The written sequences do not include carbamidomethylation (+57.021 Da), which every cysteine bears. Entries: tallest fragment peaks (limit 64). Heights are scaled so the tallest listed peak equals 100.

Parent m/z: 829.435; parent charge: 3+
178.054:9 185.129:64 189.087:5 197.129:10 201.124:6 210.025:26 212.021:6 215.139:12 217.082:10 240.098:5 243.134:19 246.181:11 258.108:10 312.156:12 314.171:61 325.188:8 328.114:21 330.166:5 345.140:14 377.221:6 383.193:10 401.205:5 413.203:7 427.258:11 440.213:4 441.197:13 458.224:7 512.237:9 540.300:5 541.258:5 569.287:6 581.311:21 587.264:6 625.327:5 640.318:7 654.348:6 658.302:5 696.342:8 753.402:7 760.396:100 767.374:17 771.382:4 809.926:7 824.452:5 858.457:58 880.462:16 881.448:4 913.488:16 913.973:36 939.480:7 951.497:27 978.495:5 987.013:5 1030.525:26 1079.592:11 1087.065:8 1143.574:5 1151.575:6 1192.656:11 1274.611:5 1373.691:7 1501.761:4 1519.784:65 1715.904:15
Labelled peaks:
mz,ion
246.181,y2 +VK
377.221,y3 +M
581.311,y5 +GF
696.342,y6 +D
767.374,y7 +A
880.462,y8 +L
951.497,y9 +A
1079.592,y10 +K
540.300,y10^2
654.348,y12^2 +DL
1519.784,y14 +PD
760.396,y14^2
809.926,y15^2 +V
1715.904,y16 +P
858.457,y16^2
987.013,y18^2 +EQ
1030.525,y19^2 +S
1087.065,y20^2 +L
1151.575,y21^2 +E
185.129,b2 +AL
314.171,b3 +E
427.258,b4 +L
771.382,b7 +SEQ
1501.761,y14-H2O
913.488,y17-H2O^2
913.973,y17-NH3^2
978.495,y18-NH3^2
625.327,b6-H2O
189.087,internal SE-CO
197.129,internal PV
201.124,internal LS
215.139,internal LE-CO
217.082,internal SE
240.098,internal EQ-H2O
243.134,internal LE
258.108,internal EQ
312.156,internal VPD
325.188,internal QPV
328.114,internal PDD
330.166,internal ELS
345.140,internal SEQ
441.197,internal PDDL
458.224,internal LSEQ
Top hit: ALELSEQPVPDDLKALADGFMVK
ID confidence: very high
Other candidates: none
Molecular formula: C111H180N26O36S
Theoretical neutral mass: 2485.2774 Da
Matched intensity: 83%
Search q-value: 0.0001
Neutral mass: 2485.283 Da

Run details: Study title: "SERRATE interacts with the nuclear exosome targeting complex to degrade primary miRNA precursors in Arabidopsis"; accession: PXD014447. Sample species: Arabidopsis thaliana. The digesting enzyme was trypsin. Spectrometer: Q Exactive.